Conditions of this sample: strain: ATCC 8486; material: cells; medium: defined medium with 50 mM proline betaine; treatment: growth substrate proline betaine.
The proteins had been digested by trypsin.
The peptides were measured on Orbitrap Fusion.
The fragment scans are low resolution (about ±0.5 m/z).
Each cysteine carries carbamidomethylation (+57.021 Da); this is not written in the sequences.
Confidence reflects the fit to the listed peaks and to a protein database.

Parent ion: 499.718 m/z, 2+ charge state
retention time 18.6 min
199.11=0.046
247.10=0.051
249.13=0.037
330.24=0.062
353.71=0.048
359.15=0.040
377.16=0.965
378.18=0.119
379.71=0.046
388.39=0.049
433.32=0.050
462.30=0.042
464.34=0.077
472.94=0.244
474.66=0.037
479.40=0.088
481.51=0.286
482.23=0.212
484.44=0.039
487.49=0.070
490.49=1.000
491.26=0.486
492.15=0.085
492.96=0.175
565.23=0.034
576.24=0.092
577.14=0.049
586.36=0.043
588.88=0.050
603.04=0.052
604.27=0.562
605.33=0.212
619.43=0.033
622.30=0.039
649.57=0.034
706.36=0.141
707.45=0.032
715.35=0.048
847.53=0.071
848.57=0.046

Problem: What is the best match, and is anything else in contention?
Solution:
1. EYSEIKDD 99%

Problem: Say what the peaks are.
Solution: 249.13 y2, 377.16 y3, 619.43 y5, 706.36 y6, 353.71 y6²⁺, 622.30 b5, 359.15 y3-H2O, 604.27 b5-H2O, 847.53 b7-H2O, 378.18 y3 13C, 605.33 b5-H2O 13C, 707.45 y6 13C, 848.57 b7-H2O 13C